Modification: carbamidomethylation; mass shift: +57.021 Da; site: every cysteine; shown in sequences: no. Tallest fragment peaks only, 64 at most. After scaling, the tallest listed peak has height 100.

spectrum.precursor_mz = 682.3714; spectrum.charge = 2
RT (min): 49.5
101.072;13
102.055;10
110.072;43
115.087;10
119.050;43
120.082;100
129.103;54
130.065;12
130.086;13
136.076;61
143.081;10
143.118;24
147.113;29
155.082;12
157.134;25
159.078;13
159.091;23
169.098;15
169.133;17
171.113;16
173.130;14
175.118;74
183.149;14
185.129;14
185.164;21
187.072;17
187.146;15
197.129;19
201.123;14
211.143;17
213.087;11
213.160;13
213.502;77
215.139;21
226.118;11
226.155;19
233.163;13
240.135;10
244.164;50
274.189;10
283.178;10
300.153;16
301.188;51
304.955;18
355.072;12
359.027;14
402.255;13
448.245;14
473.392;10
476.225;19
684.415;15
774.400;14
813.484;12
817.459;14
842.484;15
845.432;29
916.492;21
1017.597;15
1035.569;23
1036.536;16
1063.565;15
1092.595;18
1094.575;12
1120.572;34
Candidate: LRDALFEAFGPK (high, 90%)
Formula: C64H98N16O17; Theoretical neutral mass: 1362.7296 Da; Precursor mass error: -1.0 ppm; Matched intensity: 30%; Species: Mycobacterium tuberculosis; Observed mass: 1362.728 Da
Matched peaks: 147.113 (y1); 244.164 (y2); 301.188 (y3); 916.492 (b8); 1063.565 (b9); 1120.572 (b10); 129.103 (y1-H2O); 130.086 (y1-NH3); 226.155 (y2-H2O); 283.178 (y3-H2O); 1035.569 (a9); 102.055 (Imm-E); 120.082 (Imm-F)

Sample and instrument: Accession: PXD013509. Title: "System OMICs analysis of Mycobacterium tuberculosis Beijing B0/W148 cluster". Sampled organism(s): Mycobacterium tuberculosis. Recorded for this sample: material: cells; medium: Middlebrook 7H9 with OADC; extract: whole-cell lysate, in-gel trypsin digest. Cleavage enzyme: trypsin. MS used: Q Exactive.